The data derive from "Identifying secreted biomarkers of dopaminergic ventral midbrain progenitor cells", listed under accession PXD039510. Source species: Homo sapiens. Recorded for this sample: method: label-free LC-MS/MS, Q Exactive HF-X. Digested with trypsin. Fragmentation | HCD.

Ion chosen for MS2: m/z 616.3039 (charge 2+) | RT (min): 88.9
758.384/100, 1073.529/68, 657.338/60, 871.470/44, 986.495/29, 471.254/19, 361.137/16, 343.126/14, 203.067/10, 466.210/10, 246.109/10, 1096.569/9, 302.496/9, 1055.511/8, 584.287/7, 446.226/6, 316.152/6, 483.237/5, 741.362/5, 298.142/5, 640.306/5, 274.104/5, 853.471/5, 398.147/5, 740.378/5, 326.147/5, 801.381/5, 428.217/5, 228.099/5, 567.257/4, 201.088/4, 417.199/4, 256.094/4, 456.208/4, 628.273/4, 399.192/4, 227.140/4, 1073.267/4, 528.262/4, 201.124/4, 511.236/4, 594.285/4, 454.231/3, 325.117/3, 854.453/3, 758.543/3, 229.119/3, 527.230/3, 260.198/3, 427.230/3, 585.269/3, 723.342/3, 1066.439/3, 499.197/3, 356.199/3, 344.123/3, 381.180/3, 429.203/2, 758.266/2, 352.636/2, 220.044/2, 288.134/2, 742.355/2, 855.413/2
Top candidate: SASDLTWD[Dehydrated]NLK [fairly high]
Modifications: dehydration on D8
Chemical formula: C54H82N14O19
Monoisotopic mass: 1230.5881 Da
Error: +4.2 ppm
Bonds covered: 7 of 10
Protein match: Serotransferrin (TF, P02787)
Position in protein: 454-464
Measured neutral mass: 1230.593 Da
Marked peaks: internal-DL-CO (201.12); internal-SD (203.07); b3-H2O (228.10); internal-DL (229.12); b3 (246.11); internal-ASD-H2O (256.09); y2 (260.20); internal-ASD (274.10); internal-TW (288.13); internal-SDL-H2O (298.14); internal-SDL (316.15); b4-H2O (343.13); b4 (361.14); internal-WD[Dehydrated]N (398.15); internal-SDLT (417.20); y7-H2O^2 (427.23); y4-NH3 (454.23); b5-H2O (456.21); y4 (471.25); internal-TWD[Dehydrated]N (499.20); y9-H2O^2 (528.26); y5-NH3 (640.31); y5 (657.34); y6-H2O (740.38); y6-NH3 (741.36); y6 (758.38); y7 (871.47); y8 (986.50); y9-H2O (1055.51); y9 (1073.53)